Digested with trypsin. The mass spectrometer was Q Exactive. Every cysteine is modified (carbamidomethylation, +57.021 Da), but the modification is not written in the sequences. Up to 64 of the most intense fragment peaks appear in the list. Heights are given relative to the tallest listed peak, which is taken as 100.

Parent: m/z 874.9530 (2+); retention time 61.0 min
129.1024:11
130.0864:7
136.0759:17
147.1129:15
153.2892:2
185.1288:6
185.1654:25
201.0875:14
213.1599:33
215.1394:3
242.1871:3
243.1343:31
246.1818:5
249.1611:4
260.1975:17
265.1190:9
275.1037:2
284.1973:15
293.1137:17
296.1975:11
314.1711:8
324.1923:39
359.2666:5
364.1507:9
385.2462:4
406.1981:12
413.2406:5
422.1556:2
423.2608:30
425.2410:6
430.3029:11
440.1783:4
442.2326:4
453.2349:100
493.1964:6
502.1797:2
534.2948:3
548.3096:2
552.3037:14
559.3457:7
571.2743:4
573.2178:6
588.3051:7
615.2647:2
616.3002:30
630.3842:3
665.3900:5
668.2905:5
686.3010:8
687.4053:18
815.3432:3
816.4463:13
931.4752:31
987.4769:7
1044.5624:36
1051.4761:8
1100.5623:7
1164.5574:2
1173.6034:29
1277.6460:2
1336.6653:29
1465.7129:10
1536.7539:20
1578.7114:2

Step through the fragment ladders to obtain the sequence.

Charge 2+ and m/z 874.9530 put the neutral mass of the precursor at 1747.891 Da.

y ions: C-terminus first, starting mass water plus a proton (19.018):
y1 147.1129: +128.0951 = K
y2 246.1818: +99.0689 = V
y3 359.2666: +113.0848 = L/I
y4 430.3029: +71.0363 = A
y5 559.3457: +129.0428 = E
y6 630.3842: +71.0385 = A
y7 687.4053: +57.0211 = G
y8 816.4463: +129.0410 = E
y9 931.4752: +115.0289 = D
y10 1044.5624: +113.0872 = L/I
y11 1173.6034: +129.0410 = E
y12 1336.6653: +163.0619 = Y
y13 1465.7129: +129.0476 = E
y14 1536.7539: +71.0410 = A
Step from the final y ion to the whole peptide (MH+): 212.14 = tentatively L/I + V, order unknown

b series | from N-terminus | start H+ (1.007):
b2 213.1599: +212.1526 = tentatively L/I + V, order unknown
b3 284.1973: +71.0374 = A
b4 413.2406: +129.0433 = E

That gives {212.1526}AEYELDEGAEALVK; these steps do not settle the rest. Mass does not tell L from I, so L stands for either.

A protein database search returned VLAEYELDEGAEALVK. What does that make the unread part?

VL weighs 212.152, for the gap of 212.1526.
Calculated mass 1747.888 Da; observed 1747.891 Da.

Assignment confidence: near certain, 99%
Annotation: y1-H2O+ 129.1024 | y1-NH3+ 130.0864 | Y immonium 136.0759 | y1+ 147.1129 | int LA 185.1288 | a2+ 185.1654 | int AE 201.0875 | b2+ 213.1599 | int EL-CO 215.1394 | int EL 243.1343 | y2+ 246.1818 | int EY-CO 265.1190 | int EY-H2O 275.1037 | b3+ 284.1973 | int EY 293.1137 | int LAE 314.1711 | y3+ 359.2666 | int AEY 364.1507 | a4+ 385.2462 | int YEL 406.1981 | b4+ 413.2406 | int EYE 422.1556 | y4+ 430.3029 | int AEYE 493.1964 | y5+ 559.3457 | y6+ 630.3842 | y7+ 687.4053 | y8+ 816.4463 | y9+ 931.4752 | y10+ 1044.5624 | y11+ 1173.6034 | y12+ 1336.6653 | y13+ 1465.7129 | y14+ 1536.7539